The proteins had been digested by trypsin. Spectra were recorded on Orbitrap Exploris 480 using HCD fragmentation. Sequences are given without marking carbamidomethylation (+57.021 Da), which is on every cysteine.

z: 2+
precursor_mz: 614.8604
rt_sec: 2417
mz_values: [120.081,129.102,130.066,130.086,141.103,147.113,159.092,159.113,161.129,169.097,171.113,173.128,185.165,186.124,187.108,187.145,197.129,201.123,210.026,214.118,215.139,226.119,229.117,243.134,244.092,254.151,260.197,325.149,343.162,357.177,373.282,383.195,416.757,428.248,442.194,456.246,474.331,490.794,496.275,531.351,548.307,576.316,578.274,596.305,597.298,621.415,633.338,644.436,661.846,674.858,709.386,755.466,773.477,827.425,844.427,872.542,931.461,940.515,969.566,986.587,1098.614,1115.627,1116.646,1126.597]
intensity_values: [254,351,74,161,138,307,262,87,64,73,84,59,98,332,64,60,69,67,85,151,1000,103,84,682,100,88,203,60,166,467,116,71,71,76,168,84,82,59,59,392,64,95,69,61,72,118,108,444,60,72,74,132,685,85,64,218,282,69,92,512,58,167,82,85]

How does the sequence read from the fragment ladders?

Precursor (2+) at m/z 614.8604: neutral mass 1227.706 Da.

y ions, from the C-terminus, starting at water plus a proton (19.018):
y1 147.113: +128.095 = K
y2 260.197: +113.084 = L/I
y3 373.282: +113.085 = L/I
y4 474.331: +101.049 = T
y5 531.351: +57.020 = G
y6 644.436: +113.085 = L/I
y7 773.477: +129.041 = E
y8 872.542: +99.065 = V
y9 986.587: +114.045 = N
y10 1115.627: +129.040 = E
Interval from the last y ion to the full peptide (MH+): 113.09 = L/I

b ladder, starting at 1.007 for a proton, read from the N-terminus:
b2 243.134: +242.127 = a gap (could be E + L/I, or K + N, in either order)
b3 357.177: +114.043 = N
b4 456.246: +99.069 = V

Spectrum assigned to LENVEIGTILK (calc. 1227.707 Da). The ladders do not distinguish L from I.

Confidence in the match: secure
Fragment ions: 129.10 y1-H2O, 130.09 y1-NH3, 147.11 y1, 171.11 internal-IG, 186.12 internal-NV-CO, 201.12 internal-VE-CO, 214.12 internal-NV, 215.14 a2, 229.12 internal-VE, 243.13 b2, 244.09 internal-EN, 260.20 y2, 325.15 internal-ENV-H2O, 343.16 internal-ENV, 357.18 b3, 373.28 y3, 428.25 a4, 456.25 b4, 474.33 y4, 531.35 y5, 644.44 y6, 755.47 y7-H2O, 773.48 y7, 872.54 y8, 969.57 y9-NH3, 986.59 y9, 1098.61 y10-NH3, 1115.63 y10